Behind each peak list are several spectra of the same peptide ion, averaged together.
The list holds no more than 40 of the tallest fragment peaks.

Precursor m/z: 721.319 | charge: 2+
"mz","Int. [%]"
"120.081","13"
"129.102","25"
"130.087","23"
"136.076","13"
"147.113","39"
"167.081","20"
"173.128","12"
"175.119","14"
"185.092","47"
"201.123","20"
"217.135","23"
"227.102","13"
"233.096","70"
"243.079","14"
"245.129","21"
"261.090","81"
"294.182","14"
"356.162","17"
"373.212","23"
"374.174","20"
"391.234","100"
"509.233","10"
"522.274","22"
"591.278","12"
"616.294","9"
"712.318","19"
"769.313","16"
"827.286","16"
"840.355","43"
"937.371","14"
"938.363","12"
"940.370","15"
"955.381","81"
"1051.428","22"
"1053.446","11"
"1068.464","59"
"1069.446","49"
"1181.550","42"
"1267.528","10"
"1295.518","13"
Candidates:
  EMLLDAMENPEK + a sodium ion in place of a proton (+21.982 Da) (site open), very strong
Species: Escherichia coli
Ions assigned: y1-H2O 129.102, y1-NH3 130.087, y1 147.113, internal ML-CO 217.135, internal PE 227.102, a2 233.096, b2-H2O 243.079, internal ML 245.129, b2 261.090, b3-H2O 356.162, y3 373.212, b3 374.174, y10^2 591.278, precursor-H2O^2 712.318, y6 769.313, y7 840.355, b8-H2O 937.371, y8-NH3 938.363, b8 955.381, b9-H2O 1051.428, y9 1068.464, y10 1181.550, a11 1267.528, b11 1295.518

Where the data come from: Sample organism: Escherichia coli. Frag. method: HCD.